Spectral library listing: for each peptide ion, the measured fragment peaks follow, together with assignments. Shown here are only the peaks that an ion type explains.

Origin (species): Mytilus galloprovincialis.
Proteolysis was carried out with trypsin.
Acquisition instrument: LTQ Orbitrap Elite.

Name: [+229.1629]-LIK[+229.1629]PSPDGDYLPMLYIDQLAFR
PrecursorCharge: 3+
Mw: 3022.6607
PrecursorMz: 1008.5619
peak_mz, RA, label
120.08, 0.066, Imm-F
136.08, 0.094, Imm-Y
175.12, 0.085, y1
230.17, 0.277, tag ion
343.25, 0.094, b1
456.34, 0.100, b2
634.36, 0.274, y5
813.60, 0.060, b3
862.47, 0.108, y7
1025.53, 0.333, y8
1138.62, 0.126, y9
1269.65, 0.126, y10
1366.72, 1.000, y11
1381.81, 0.092, b9
1642.84, 0.202, y13
1814.89, 0.324, y15
ID confidence: 99%

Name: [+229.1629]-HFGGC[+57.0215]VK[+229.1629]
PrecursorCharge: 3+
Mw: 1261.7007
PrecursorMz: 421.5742
peak_mz, RA, label
110.07, 0.172, Imm-H
120.08, 0.811, Imm-F
133.04, 0.214, Imm-C(cam)
230.17, 1.000, tag ion
339.23, 0.183, a1
367.23, 0.887, b1
376.28, 0.859, y1
475.35, 0.351, y2
514.30, 0.062, b2
571.32, 0.109, b3
600.34, 0.047, a4
628.34, 0.275, b4
635.38, 0.087, y3
692.39, 0.051, y4
749.41, 0.063, y5
ID confidence: 99%

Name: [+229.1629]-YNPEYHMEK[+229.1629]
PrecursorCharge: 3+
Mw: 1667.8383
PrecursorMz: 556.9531
peak_mz, RA, label
110.07, 0.461, Imm-H
136.08, 0.128, Imm-Y
230.17, 1.000, tag ion
376.28, 0.285, y1
393.23, 0.089, b1
505.32, 0.111, y2
507.28, 0.299, b2
636.36, 0.246, y3
705.37, 0.076, a4
733.37, 0.215, b4
773.41, 0.061, y4
868.43, 0.057, a5
896.43, 0.114, b5
ID confidence: 99%

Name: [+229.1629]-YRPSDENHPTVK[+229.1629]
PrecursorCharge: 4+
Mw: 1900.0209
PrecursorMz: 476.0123
peak_mz, RA, label
102.06, 0.028, Imm-E
110.07, 1.000, Imm-H
136.08, 0.069, Imm-Y
171.11, 0.112, internal PT-CO
181.10, 0.052, internal PT-H2O
199.11, 0.049, internal PT
230.17, 0.303, tag ion
235.12, 0.018, internal HP
376.28, 0.399, y1
393.23, 0.021, b1
424.73, 0.031, b5(2+)
532.31, 0.054, b2-NH3
549.33, 0.036, b2
558.38, 0.023, y3-H2O
576.39, 0.545, y3
655.43, 0.019, y4-H2O
673.44, 0.230, y4
831.42, 0.055, b5-NH3
848.45, 0.079, b5
949.49, 0.026, a6
960.47, 0.043, b6-NH3
977.49, 0.158, b6
1063.54, 0.210, a7
1074.50, 0.078, b7-NH3
1091.53, 0.484, b7
ID confidence: 99%

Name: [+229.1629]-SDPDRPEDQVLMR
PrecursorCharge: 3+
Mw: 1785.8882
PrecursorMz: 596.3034
peak_mz, RA, label
101.07, 0.295, Imm-Q
102.05, 0.131, Imm-E
112.09, 0.118, Imm-R-NH3
158.09, 0.103, y1-NH3
175.12, 0.722, y1
230.17, 0.599, tag ion
289.13, 0.095, y2-NH3
369.19, 0.102, internal PDR
419.24, 0.146, y3
432.23, 1.000, b2
644.31, 0.190, b4
646.37, 0.342, y5
678.34, 0.099, y11(2+)
710.31, 0.200, internal PDRPED
783.38, 0.185, b5-NH3
890.44, 0.203, y7
987.49, 0.964, y8
ID confidence: 99%